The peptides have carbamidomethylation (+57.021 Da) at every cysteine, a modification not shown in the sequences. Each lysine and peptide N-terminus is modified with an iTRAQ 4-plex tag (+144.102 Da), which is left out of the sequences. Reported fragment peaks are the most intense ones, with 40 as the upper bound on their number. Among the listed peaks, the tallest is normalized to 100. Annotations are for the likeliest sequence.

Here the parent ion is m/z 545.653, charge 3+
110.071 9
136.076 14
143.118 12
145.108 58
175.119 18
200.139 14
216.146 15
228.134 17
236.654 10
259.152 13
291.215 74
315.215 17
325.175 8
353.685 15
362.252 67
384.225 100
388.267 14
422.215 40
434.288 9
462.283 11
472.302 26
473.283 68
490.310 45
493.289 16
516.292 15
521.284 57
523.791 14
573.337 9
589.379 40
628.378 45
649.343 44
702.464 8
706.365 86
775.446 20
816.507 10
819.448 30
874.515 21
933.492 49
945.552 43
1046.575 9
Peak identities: 136.076 is Y immonium; 145.108 is intact tag; 200.139 is int(VQ-CO); 228.134 is int(VQ); 259.152 is b1; 291.215 is y1; 362.252 is y2; 422.215 is b2; 472.302 is y3-H2O; 473.283 is y3-NH3; 490.310 is y3; 493.289 is a3; 521.284 is b3; 589.379 is y4; 649.343 is b4; 702.464 is y5; 706.365 is b5; 816.507 is y6; 819.448 is b6; 933.492 is b7; 1046.575 is b8
Proposed sequence: NYVQGINLVQAK
Confidence: high, 99%
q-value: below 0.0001
Residues whose order the peaks leave open: none

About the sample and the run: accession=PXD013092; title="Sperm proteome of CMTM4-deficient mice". Source organism: Mus musculus. Recorded for this sample: material: sperm; itraq mix: Cmtm4 knockout and wild type. The proteins were cleaved with trypsin. The mass spectrometer used for acquisition was Q Exactive.